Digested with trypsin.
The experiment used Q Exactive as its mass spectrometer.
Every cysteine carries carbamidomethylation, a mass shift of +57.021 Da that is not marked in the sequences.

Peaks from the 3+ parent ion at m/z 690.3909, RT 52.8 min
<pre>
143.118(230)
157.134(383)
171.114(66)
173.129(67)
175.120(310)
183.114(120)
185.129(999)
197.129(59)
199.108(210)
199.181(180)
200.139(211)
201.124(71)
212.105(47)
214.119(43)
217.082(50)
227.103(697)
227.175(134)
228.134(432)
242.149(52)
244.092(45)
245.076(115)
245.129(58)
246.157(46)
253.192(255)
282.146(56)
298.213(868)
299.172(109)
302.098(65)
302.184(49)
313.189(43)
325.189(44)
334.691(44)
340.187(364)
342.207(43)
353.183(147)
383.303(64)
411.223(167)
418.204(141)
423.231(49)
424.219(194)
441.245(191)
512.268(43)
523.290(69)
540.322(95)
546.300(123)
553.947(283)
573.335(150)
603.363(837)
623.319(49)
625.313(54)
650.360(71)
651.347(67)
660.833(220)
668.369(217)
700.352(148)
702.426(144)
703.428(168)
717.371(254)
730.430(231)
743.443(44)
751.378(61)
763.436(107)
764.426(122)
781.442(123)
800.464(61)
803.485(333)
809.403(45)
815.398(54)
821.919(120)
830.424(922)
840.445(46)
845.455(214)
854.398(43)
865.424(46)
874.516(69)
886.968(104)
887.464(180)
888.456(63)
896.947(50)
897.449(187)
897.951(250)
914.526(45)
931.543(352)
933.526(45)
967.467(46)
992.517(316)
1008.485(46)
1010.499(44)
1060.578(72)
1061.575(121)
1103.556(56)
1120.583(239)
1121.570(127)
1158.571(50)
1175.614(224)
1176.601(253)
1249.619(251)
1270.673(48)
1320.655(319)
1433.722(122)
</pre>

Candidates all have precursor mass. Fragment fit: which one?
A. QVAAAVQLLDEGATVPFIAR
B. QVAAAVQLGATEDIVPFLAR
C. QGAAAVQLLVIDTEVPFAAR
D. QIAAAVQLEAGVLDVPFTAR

Option: A; peptide: QVAAAVQLLDEGATVPFIAR.

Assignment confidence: 99%
Peak annotations:
  175.120 y1+
  200.139 a2+
  214.119 int(AAA)
  228.134 b2+
  242.149 int(VAA)
  246.157 y2+
  282.146 b3-NH3+
  299.172 b3+
  302.098 int(DEG)
  302.184 y5++
  313.189 int(VAAA)
  342.207 y3-NH3+
  353.183 b4-NH3+
  423.231 b5-H2O+
  424.219 b5-NH3+
  441.245 b5+
  523.290 b6-NH3+
  540.322 b6+
  603.363 y5+
  650.360 b7-H2O+
  651.347 b7-NH3+
  668.369 b7+
  702.426 y6+
  763.436 b8-H2O+
  764.426 b8-NH3+
  781.442 b8+
  803.485 y7+
  874.516 y8+
  914.526 y9-NH3+
  931.543 y9+
  1060.578 y10+
  1120.583 b11-H2O+
  1121.570 b11-NH3+
  1158.571 y11-NH3+
  1175.614 y11+
  1249.619 b13-NH3+
  1270.673 y12-H2O+